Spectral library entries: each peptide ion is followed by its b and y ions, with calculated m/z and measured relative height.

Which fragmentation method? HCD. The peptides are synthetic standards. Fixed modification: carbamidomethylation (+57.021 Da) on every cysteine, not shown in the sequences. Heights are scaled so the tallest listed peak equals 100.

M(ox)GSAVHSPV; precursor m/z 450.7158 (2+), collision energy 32
- 118.086/2.0 (y1)
- 205.064/20.0 (b2)
- 215.139/100.0 (y2)
- 292.096/5.0 (b3)
- 300.134/3.0 (b6^2)
- 302.171/17.0 (y3)
- 343.650/2.0 (b7^2)
- 363.133/4.0 (b4)
- 377.198/1.0 (y8^2)
- 439.230/7.0 (y4)
- 462.202/6.0 (b5)
- 538.298/3.0 (y5)
- 599.261/5.0 (b6)
- 609.336/4.0 (y6)
- 686.293/5.0 (b7)
- 696.367/4.0 (y7)
- 753.389/6.0 (y8)

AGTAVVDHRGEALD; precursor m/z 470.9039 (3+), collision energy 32
- 129.066/28.0 (b2)
- 134.045/100.0 (y1)
- 230.114/22.0 (b3)
- 247.129/16.0 (y2)
- 301.151/9.0 (b4)
- 318.166/2.0 (y3)
- 399.199/4.0 (y7^2)
- 400.219/6.0 (b5)
- 454.241/5.0 (b9^2)
- 456.712/5.0 (y8^2)
- 506.246/22.0 (y9^2)
- 547.273/53.0 (b11^2)
- 555.781/27.0 (y10^2)
- 582.791/35.0 (b12^2)
- 591.299/36.0 (y11^2)
- 639.333/4.0 (b13^2)
- 641.823/21.0 (y12^2)
- 660.331/7.0 (y6)
- 670.334/36.0 (y13^2)
- 751.373/4.0 (b8)
- 797.390/34.0 (y7)
- 912.417/31.0 (y8)
- 1011.485/34.0 (y9)
- 1110.554/6.0 (y10)

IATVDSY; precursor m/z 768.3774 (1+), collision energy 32
- 182.081/19.0 (y1)
- 185.128/65.8 (b2)
- 269.113/30.4 (y2)
- 286.176/100.0 (b3)
- 384.140/19.0 (y3)
- 385.245/3.8 (b4)
- 483.209/5.1 (y4)
- 500.271/12.7 (b5)
- 584.256/5.1 (y5)
- 587.304/3.8 (b6)
- 655.293/2.5 (y6)

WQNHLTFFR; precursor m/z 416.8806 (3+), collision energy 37
- 175.119/51.0 (y1)
- 315.145/2.0 (b2)
- 322.187/23.0 (y2)
- 410.727/8.0 (y6^2)
- 429.188/1.0 (b3)
- 469.256/32.0 (y3)
- 570.303/100.0 (y4)
- 683.388/51.0 (y5)
- 820.446/14.0 (y6)
- 934.489/2.0 (y7)

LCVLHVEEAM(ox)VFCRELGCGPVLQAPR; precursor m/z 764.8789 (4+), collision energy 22
- 175.119/2.9 (y1)
- 272.172/17.7 (y2)
- 274.122/11.8 (b2)
- 292.679/17.7 (y5^2)
- 343.209/38.2 (y3)
- 390.740/100.0 (y7^2)
- 419.251/52.9 (y8^2)
- 471.267/88.2 (y4)
- 499.266/20.6 (y9^2)
- 526.266/23.5 (b9^2)
- 527.777/20.6 (y10^2)
- 584.352/79.4 (y5)
- 587.296/8.8 (y15^3)
- 587.614/2.9 (b14^3)
- 599.783/79.4 (b10^2)
- 630.628/17.7 (b15^3)
- 649.318/38.2 (b11^2)
- 668.323/14.7 (b16^3)
- 669.330/11.8 (y17^3)
- 683.420/17.7 (y6)
- 687.330/17.7 (b17^3)
- 693.010/17.7 (y18^3)
- 722.852/8.8 (b12^2)
- 726.891/2.9 (y13^2)
- 740.674/8.8 (b18^3)
- 759.681/20.6 (b19^3)
- 780.473/64.7 (y7)
- 792.032/8.8 (b20^3)
- 802.867/2.9 (b13^2)
- 806.906/38.2 (y14^2)
- 825.055/11.8 (b21^3)
- 837.494/47.1 (y8)
- 851.444/2.9 (b7)
- 857.747/2.9 (y22^3)
- 862.749/8.8 (b22^3)
- 880.440/85.3 (y15^2)
- 928.465/20.6 (y24^3)
- 929.115/32.3 (b24^3)
- 929.974/38.2 (y16^2)
- 945.439/26.5 (b15^2)
- 980.487/14.7 (b8)
- 981.808/5.9 (y25^3)
- 997.525/5.9 (y9)
- 1001.981/67.6 (b16^2)
- 1003.492/23.5 (y17^2)
- 1030.492/47.1 (b17^2)
- 1051.524/14.7 (b9)
- 1054.546/14.7 (y10)
- 1110.507/55.9 (b18^2)
- 1139.018/85.3 (b19^2)
- 1198.559/8.8 (b10)
- 1237.078/26.5 (b21^2)
- 1293.620/2.9 (b22^2)
- 1297.628/2.9 (b11)

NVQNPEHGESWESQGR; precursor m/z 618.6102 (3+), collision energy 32
- 175.119/6.3 (y1)
- 214.119/36.7 (b2)
- 232.140/8.9 (y2)
- 342.177/13.9 (b3)
- 360.199/6.3 (y3)
- 381.680/1.3 (y6^2)
- 447.231/45.6 (y4)
- 456.220/2.5 (b4)
- 576.274/34.2 (y5)
- 586.758/68.4 (y10^2)
- 651.279/6.3 (y11^2)
- 699.805/100.0 (y12^2)
- 747.816/6.3 (b13^2)
- 756.827/44.3 (y13^2)
- 762.353/21.5 (y6)
- 811.845/49.4 (b14^2)
- 820.856/29.1 (y14^2)
- 849.385/29.1 (y7)
- 870.390/5.1 (y15^2)
- 876.396/15.2 (b8)
- 978.428/10.1 (y8)
- 1005.438/1.3 (b9)
- 1035.449/54.4 (y9)
- 1092.470/1.3 (b10)
- 1172.508/26.6 (y10)
- 1301.551/3.8 (y11)
- 1398.603/13.9 (y12)

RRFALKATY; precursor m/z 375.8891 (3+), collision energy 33
- 157.108/5.0 (b2^2)
- 182.081/51.0 (y1)
- 230.643/2.0 (b3^2)
- 266.161/7.0 (b4^2)
- 283.129/12.0 (y2)
- 313.210/2.0 (b2)
- 322.703/12.0 (b5^2)
- 386.751/100.0 (b6^2)
- 422.269/24.0 (b7^2)
- 460.278/2.0 (b3)
- 472.793/11.0 (b8^2)
- 531.315/3.0 (b4)
- 644.399/16.0 (b5)
- 772.494/3.0 (b6)

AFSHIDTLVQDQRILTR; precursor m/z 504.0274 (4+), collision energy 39
- 175.119/43.0 (y1)
- 219.113/7.0 (b2)
- 276.167/13.0 (y2)
- 389.251/12.0 (y3)
- 393.751/100.0 (y6^2)
- 443.204/10.0 (b4)
- 451.264/12.0 (y7^2)
- 502.335/10.0 (y4)
- 515.294/40.0 (y8^2)
- 556.288/8.0 (b5)
- 564.828/54.0 (y9^2)
- 621.370/10.0 (y10^2)
- 671.315/11.0 (b6)
- 671.894/18.0 (y11^2)
- 729.407/25.0 (y12^2)
- 772.362/11.0 (b7)
- 785.949/19.0 (y13^2)
- 885.446/6.0 (b8)

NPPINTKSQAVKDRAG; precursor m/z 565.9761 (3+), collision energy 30
- 212.103/11.7 (b2)
- 303.178/3.2 (y3)
- 309.156/2.1 (b3)
- 323.188/2.1 (y6^2)
- 418.204/4.3 (y4)
- 466.251/3.2 (y9^2)
- 530.299/2.1 (y10^2)
- 546.299/11.7 (y5)
- 580.823/4.3 (y11^2)
- 637.844/20.2 (y12^2)
- 645.368/5.3 (y6)
- 694.386/13.8 (y13^2)
- 716.405/3.2 (y7)
- 742.913/100.0 (y14^2)
- 791.439/6.4 (y15^2)
- 844.464/1.1 (y8)
- 931.496/6.4 (y9)
- 1059.591/1.1 (y10)